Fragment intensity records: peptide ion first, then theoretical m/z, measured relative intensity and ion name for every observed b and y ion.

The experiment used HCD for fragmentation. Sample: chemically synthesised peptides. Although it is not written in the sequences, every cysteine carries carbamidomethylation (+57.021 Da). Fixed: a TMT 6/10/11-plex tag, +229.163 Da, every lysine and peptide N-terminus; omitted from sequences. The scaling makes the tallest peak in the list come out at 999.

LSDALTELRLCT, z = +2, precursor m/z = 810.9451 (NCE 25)
280.096[70] (y2)
343.254[250] (b1)
430.286[60] (b2)
545.313[999] (b3)
614.859[230] (b9²⁺)
616.350[190] (b4)
662.365[689] (y5)
671.401[100] (b10²⁺)
729.434[300] (b5)
751.416[539] (b11²⁺)
892.456[130] (y7)
959.525[689] (b7)
1005.540[80] (y8)
1076.577[969] (y9)
1278.636[270] (y11)

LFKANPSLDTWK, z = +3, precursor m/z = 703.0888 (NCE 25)
343.254[120] (b1)
376.276[190] (y1)
424.294[80] (b3²⁺)
459.812[140] (b4²⁺)
516.834[989] (b5²⁺)
538.303[200] (y7²⁺)
562.355[220] (y2)
565.360[60] (b6²⁺)
608.876[340] (b7²⁺)
663.403[629] (y3)
665.418[300] (b8²⁺)
722.932[999] (b9²⁺)
773.456[290] (b10²⁺)
778.430[310] (y4)
866.495[80] (b11²⁺)
883.006[200] (y11²⁺)
891.514[220] (y5)
978.546[100] (y6)
1032.661[180] (b5)
1075.599[410] (y7)

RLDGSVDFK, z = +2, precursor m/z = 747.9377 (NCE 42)
376.276[440] (y1)
386.271[410] (b1)
486.769[50] (b7²⁺)
499.355[110] (b2)
523.344[939] (y2)
614.382[999] (b3)
638.371[160] (y3)
671.404[50] (b4)
737.440[40] (y4)
758.436[30] (b5)
824.472[30] (y5)
857.504[60] (b6)
881.493[290] (y6)
972.531[739] (b7)
996.520[60] (y7)
1109.604[80] (y8)
1119.600[60] (b8)

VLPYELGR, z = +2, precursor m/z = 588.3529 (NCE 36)
175.119[390] (y1)
232.140[70] (y2)
329.239[859] (b1)
345.224[649] (y3)
367.695[10] (y6²⁺)
442.323[999] (b2)
474.267[50] (y4)
539.375[40] (b3)
637.330[50] (y5)
702.439[300] (b4)
734.383[819] (y6)
831.481[759] (b5)
847.467[649] (y7)
944.565[120] (b6)
1001.587[160] (b7)

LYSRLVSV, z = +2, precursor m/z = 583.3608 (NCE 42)
118.086[169] (y1)
205.118[491] (y2)
343.254[745] (b1)
375.229[999] (b4²⁺)
431.771[169] (b5²⁺)
481.305[203] (b6²⁺)
506.318[660] (b2)
524.821[305] (b7²⁺)
573.372[68] (y5)
593.350[356] (b3)
660.404[186] (y6)
823.467[423] (y7)

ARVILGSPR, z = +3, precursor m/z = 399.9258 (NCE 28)
175.119[250] (y1)
229.158[370] (b2²⁺)
265.158[70] (y5²⁺)
272.172[40] (y2)
278.692[70] (b3²⁺)
301.207[30] (b1)
335.234[80] (b4²⁺)
359.204[80] (y3)
391.776[60] (b5²⁺)
416.225[899] (y4)
420.287[140] (b6²⁺)
463.803[999] (b7²⁺)
512.329[110] (b8²⁺)
529.309[599] (y5)
642.393[130] (y6)
741.462[50] (y7)

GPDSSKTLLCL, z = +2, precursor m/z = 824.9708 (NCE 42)
132.102[10] (y1)
287.192[430] (b1)
292.133[150] (y2)
384.244[40] (b2)
405.217[20] (y3)
499.271[999] (b3)
515.800[220] (b6²⁺)
532.323[60] (y7²⁺)
566.324[480] (b7²⁺)
586.303[140] (b4)
622.866[420] (b8²⁺)
673.335[130] (b5)
679.408[150] (b9²⁺)
759.424[40] (b10²⁺)
1030.593[20] (b6)
1063.638[40] (y7)
1131.641[20] (b7)
1150.670[60] (y8)
1244.725[20] (b8)
1362.750[40] (y10)

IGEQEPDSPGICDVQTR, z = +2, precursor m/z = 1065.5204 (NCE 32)
175.119[180] (y1)
276.167[70] (y2)
343.254[350] (b1)
400.276[110] (b2)
404.225[90] (y3)
503.294[779] (y4)
529.318[420] (b3)
618.321[60] (y5)
657.377[310] (b4)
672.814[10] (y12²⁺)
778.351[110] (y6)
786.419[879] (b5)
883.472[40] (b6)
891.435[20] (y7)
948.457[90] (y8)
998.499[999] (b7)
1045.510[270] (y9)
1085.531[230] (b8)
1132.542[969] (y10)
1239.605[40] (b10)
1247.568[20] (y11)
1344.621[350] (y12)
1352.690[50] (b11)
1473.664[50] (y13)
1601.722[40] (y14)
1627.747[70] (b13)
1726.816[20] (b14)
1787.786[40] (y16)

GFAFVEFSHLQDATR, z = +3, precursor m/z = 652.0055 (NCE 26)
175.119[320] (y1)
276.167[70] (y2)
287.192[40] (b1)
347.204[719] (y3)
420.720[819] (y7²⁺)
434.260[120] (b2)
462.231[280] (y4)
464.236[380] (y8²⁺)
505.297[609] (b3)
537.770[380] (y9²⁺)
590.289[999] (y5)
602.291[130] (y10²⁺)
626.322[350] (b9²⁺)

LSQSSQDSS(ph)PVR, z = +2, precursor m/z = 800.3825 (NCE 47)
175.119[999] (y1)
274.187[30] (y2)
343.254[500] (b1)
371.240[529] (y3)
430.286[320] (b2)
558.345[270] (b3)
645.377[210] (b4)
732.409[120] (b5)
860.468[60] (b6)
975.494[170] (b7)